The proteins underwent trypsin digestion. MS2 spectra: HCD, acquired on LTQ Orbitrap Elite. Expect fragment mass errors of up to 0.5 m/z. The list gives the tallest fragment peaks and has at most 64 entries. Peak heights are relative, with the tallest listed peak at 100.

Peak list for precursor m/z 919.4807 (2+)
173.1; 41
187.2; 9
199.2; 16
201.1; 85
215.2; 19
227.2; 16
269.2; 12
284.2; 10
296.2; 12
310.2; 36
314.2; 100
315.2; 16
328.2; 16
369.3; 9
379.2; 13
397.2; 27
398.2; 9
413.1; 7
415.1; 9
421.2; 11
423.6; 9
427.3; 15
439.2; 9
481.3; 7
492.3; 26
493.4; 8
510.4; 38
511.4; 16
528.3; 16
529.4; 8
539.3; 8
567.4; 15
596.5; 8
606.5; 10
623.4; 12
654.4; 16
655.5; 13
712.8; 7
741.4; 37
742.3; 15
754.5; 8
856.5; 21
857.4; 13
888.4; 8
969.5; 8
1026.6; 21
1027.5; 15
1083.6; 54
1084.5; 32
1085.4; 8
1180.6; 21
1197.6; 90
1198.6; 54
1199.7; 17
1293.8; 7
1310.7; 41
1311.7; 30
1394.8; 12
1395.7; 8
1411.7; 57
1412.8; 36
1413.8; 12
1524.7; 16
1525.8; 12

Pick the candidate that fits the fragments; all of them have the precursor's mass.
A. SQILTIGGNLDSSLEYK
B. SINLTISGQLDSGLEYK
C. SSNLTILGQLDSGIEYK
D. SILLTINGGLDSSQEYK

Candidate D, SILLTINGGLDSSQEYK. Compare the matched b and y ions: 3 for A, 7 for B, 3 for C and 18 for D.

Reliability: confident
What each peak is:
310.2 y2
439.2 y3
567.4 y4
654.4 y5
741.4 y6
856.5 y7
969.5 y8
1026.6 y9
1083.6 y10
1197.6 y11
1310.7 y12
1411.7 y13
1524.7 y14
201.1 b2
314.2 b3
427.3 b4
528.3 b5
421.2 y3-H2O
1180.6 y11-NH3
1293.8 y12-NH3
1394.8 y13-NH3
296.2 b3-H2O
510.4 b5-H2O
623.4 b6-H2O
173.1 a2
511.4 b5-H2O isotope
742.3 y6 isotope
857.4 y7 isotope
1027.5 y9 isotope
1084.5 y10 isotope
1198.6 y11 isotope
1311.7 y12 isotope
1395.7 y13-NH3 isotope
1412.8 y13 isotope
1525.8 y14 isotope